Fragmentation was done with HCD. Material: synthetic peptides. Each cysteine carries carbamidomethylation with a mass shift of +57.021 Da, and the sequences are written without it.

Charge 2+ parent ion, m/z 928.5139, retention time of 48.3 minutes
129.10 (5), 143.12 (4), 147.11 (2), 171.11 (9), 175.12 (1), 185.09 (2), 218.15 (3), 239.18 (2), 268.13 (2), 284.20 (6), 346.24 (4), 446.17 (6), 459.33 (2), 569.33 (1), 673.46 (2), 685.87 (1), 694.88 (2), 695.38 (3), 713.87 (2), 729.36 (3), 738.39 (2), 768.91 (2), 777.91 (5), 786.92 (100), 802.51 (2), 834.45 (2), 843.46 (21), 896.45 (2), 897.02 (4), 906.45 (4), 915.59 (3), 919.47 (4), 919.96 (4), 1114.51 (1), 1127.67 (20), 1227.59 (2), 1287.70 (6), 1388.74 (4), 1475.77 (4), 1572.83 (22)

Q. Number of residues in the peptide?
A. Peptide length = 17 residues.

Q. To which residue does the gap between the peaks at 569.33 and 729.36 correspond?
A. A gap of 160.03 fits cysteine (C) with carbamidomethylation, residue mass 160.03.

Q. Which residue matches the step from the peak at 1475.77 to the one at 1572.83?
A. The match is proline (P): gap 97.06, residue mass 97.05.

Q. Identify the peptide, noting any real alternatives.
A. GILPSTCPDLETLLKAK - 99%

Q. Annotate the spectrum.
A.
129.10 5 y1-H2O
143.12 4 a2
147.11 2 y1
171.11 9 b2
175.12 1 n/a
185.09 2 int. PS
218.15 3 y2
239.18 2 n/a
268.13 2 n/a
284.20 6 b3
346.24 4 y3
446.17 6 int. PSTC
459.33 2 y4
569.33 1 b6
673.46 2 y6
685.87 1 y12-H2O++
694.88 2 y12++
695.38 3 y12++ isotope
713.87 2 n/a
729.36 3 b7
738.39 2 y13++
768.91 2 n/a
777.91 5 y14-H2O++
786.92 100 y14++
802.51 2 y7
834.45 2 y15-H2O++
843.46 21 y15++
896.45 2 n/a
897.02 4 n/a
906.45 4 n/a
915.59 3 y8
919.47 4 n/a
919.96 4 n/a
1114.51 1 n/a
1127.67 20 y10
1227.59 2 n/a
1287.70 6 y11
1388.74 4 y12
1475.77 4 y13
1572.83 22 y14

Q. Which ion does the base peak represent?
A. mz=786.92; ion=y14++; description=the last 14 residues (PSTCPDLETLLKAK), charge 2+

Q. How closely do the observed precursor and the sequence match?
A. m/z calculated: 928.5135. Resulting error: +0.4 ppm.

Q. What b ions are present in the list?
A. b2, b3, b6 and b7.